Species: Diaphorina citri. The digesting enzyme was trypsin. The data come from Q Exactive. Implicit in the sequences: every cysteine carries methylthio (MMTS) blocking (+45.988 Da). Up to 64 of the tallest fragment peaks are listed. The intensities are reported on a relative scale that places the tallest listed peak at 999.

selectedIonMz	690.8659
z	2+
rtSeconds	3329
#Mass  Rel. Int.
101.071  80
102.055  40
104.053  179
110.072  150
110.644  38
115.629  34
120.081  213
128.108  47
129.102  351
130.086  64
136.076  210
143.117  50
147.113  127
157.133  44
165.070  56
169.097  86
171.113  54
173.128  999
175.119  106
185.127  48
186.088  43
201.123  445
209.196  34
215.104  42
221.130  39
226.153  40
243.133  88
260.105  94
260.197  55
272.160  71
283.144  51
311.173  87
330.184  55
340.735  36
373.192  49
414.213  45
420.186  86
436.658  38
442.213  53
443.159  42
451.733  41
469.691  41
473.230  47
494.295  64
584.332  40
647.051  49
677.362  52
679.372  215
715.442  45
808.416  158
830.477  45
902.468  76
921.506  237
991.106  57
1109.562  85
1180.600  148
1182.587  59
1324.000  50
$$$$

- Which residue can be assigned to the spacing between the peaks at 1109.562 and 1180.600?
  Observed difference: 71.038. Matching residue: alanine (A). Residue mass: 71.037.

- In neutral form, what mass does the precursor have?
  First m/z − 1.00728, then × 2: 1379.717 Da.

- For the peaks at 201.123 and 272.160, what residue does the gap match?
  Between the peaks lies a gap of 71.037, matching alanine (A), for which the residue mass is 71.037.

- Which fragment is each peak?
  101.07,imm. Q
102.06,imm. E
104.05,imm. M
129.10,y1-H2O
130.09,y1-NH3
136.08,imm. Y
147.11,y1
157.13,int. IA-CO
173.13,a2
185.13,int. IA
186.09,int. GQ
201.12,b2
243.13,int. LE
260.11,int. AGM
260.20,y2
272.16,b3
311.17,b4-H2O
373.19,int. IAGM
420.19,int. GQYA
442.21,b5-H2O
494.30,y4
679.37,y6
808.42,y7
921.51,y8
1109.56,y10
1180.60,y11

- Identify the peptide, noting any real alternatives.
  SIAGMLEGQYAIK (prob. 0.99)